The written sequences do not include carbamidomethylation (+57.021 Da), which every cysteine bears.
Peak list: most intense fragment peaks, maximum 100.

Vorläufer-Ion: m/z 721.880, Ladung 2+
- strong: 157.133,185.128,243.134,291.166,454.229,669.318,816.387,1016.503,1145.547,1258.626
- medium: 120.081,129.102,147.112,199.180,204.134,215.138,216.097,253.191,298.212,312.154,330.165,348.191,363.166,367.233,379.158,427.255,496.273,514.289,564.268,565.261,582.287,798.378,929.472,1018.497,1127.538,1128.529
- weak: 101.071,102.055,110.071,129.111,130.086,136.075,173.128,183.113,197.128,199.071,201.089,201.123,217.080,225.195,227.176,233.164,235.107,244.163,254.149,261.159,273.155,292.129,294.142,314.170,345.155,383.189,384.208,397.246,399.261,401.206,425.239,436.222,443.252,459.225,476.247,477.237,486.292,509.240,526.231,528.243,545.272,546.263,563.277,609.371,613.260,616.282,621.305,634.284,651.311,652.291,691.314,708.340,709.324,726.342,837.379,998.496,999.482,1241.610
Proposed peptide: AILESLFSQYSGK [0.99]
PTMs: none
Formula: C66H103N15O21
Calculated mass: 1441.7453 Da
Precursor neutral mass: 1441.745 Da
Order not shown by the fragments: A1-I2
Annotation:
147.112  y1
204.134  y2
291.166  y3
454.229  y4
582.287  y5
669.318  y6
816.387  y7
929.472  y8
1016.503  y9
1145.547  y10
1258.626  y11
185.128  b2
298.212  b3
427.255  b4
514.289  b5
129.102  y1-H2O
130.086  y1-NH3
273.155  y3-H2O
436.222  y4-H2O
565.261  y5-NH3
651.311  y6-H2O
652.291  y6-NH3
798.378  y7-H2O
998.496  y9-H2O
999.482  y9-NH3
1127.538  y10-H2O
1128.529  y10-NH3
1241.610  y11-NH3
621.305  y11-NH3^2
496.273  b5-H2O
157.133  a2
399.261  a4
486.292  a5
173.128  internal SL-CO
183.113  internal SL-H2O
199.071  internal ES-H2O
199.180  internal IL-CO
201.123  internal SL
215.138  internal LE-CO
216.097  internal SQ
217.080  internal ES
227.176  internal IL
233.164  internal LF-CO
235.107  internal FS
243.134  internal LE
261.159  internal LF
292.129  internal QY
312.154  internal LES-H2O
330.165  internal LES
345.155  internal FSQ-H2O
348.191  internal SLF
363.166  internal FSQ
379.158  internal SQY
443.252  internal ILES
476.247  internal LFSQ
477.237  internal ESLF
526.231  internal FSQY
101.071  imm Q
102.055  imm E
120.081  imm F
136.075  imm Y

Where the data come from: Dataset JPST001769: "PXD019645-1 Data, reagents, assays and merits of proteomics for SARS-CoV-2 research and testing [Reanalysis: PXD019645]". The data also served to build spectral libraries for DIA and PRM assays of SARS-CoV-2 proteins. The digestion used trypsin. Source instrument: Orbitrap Fusion Lumos.